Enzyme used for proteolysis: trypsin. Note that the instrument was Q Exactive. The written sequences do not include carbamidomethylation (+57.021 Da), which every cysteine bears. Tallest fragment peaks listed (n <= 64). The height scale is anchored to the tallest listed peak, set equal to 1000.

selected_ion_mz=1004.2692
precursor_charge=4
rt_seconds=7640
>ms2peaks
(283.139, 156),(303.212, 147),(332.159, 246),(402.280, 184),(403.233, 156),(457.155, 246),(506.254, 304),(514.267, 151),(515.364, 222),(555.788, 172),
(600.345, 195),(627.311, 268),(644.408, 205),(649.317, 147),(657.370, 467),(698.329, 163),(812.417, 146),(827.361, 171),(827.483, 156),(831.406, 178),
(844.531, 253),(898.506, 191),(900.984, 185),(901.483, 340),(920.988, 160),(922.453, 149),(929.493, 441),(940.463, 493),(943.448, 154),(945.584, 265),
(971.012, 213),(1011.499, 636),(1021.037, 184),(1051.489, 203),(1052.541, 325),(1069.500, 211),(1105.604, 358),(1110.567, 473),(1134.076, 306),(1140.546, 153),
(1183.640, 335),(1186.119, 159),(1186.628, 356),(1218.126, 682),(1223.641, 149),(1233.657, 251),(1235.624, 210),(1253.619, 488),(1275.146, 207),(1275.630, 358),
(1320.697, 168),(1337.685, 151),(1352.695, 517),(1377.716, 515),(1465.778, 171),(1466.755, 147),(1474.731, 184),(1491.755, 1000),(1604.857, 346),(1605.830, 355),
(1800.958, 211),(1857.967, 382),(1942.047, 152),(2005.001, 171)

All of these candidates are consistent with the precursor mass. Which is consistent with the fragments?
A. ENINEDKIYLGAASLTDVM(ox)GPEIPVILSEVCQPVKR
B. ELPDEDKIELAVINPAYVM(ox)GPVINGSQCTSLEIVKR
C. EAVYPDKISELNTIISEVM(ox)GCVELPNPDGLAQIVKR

Option B. Matching b and y ions: 2 for A, 28 for B and 4 for C.

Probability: 99%
Assignments: y2 (303.21), y3 (402.28), y4 (515.36), y5 (644.41), y7 (844.53), y8 (945.58), y9 (1105.60), y10 (1233.66), y11 (1320.70), y12 (1377.72), y13 (1491.76), y14 (1604.86), y16 (1800.96), y16 2+ (900.98), y17 (1857.97), y17 2+ (929.49), y18 (2005.00), y19 2+ (1052.54), y20 2+ (1134.08), y22 2+ (1218.13), y22 3+ (812.42), y23 2+ (1275.15), b8 (940.46), b9 (1069.50), b11 (1253.62), b11 2+ (627.31), b12 (1352.70), b13 (1465.78), y7-NH3 (827.48), y13-NH3 (1474.73), y17-NH3 2+ (920.99), y22-CH4SO 2+ (1186.12), b8-H2O (922.45), b9-H2O (1051.49), b11-H2O (1235.62), NPA internal (283.14), PAY internal (332.16), PDED internal (457.16), PDEDKI internal (698.33), y16 2+ isotope (901.48), y22-CH4SO 2+ isotope (1186.63)